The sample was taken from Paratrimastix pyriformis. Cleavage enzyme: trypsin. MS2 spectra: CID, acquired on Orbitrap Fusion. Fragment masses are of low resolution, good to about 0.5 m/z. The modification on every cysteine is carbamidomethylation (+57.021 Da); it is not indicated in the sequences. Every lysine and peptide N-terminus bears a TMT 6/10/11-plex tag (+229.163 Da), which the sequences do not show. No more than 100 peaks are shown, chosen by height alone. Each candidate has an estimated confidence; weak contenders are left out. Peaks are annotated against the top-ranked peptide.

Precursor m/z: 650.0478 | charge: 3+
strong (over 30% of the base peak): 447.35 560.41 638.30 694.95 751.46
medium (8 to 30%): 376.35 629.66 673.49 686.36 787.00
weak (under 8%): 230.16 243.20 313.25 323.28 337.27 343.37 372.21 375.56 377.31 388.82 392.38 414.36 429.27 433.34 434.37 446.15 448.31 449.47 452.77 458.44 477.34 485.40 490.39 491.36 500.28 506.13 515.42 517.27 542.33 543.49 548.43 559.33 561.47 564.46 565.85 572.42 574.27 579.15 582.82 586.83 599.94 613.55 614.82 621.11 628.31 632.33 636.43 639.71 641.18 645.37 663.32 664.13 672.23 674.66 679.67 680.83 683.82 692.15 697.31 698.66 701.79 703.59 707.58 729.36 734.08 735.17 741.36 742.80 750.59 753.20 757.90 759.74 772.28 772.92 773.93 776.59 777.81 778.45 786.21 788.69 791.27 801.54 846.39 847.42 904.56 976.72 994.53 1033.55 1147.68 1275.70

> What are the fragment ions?
376.35 is y1+ +K, 447.35 is y2+ +A, 560.41 is y3+ +L, 673.49 is y4+ +I, 485.40 is b3+ +LAA, 776.59 is b6+ +SGF, 904.56 is b7+ +Q, 1033.55 is b8+ +E, 517.27 is b8++, 574.27 is b9++ +N, 638.30 is b10++ +Q, 694.95 is b11++ +I, 751.46 is b12++ +L, 787.00 is b13++ +A, 542.33 is y3-H2O+, 629.66 is b10-H2O++, 686.36 is b11-H2O++ or b11-NH3++, 377.31 is y1+ isotope, 448.31 is y2+ isotope, 543.49 is y3-H2O+ isotope, 561.47 is y3+ isotope, 674.66 is y4+ isotope

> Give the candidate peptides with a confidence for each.
1. LAASGFQENQILAK (secure)

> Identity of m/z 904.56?
The ion b7+ gives the peak at m/z 904.56; it corresponds to the first 7 residues (LAASGFQ), charge 1+.

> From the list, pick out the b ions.
b3, b6, b7, b8, b9, b10, b11, b12 and b13.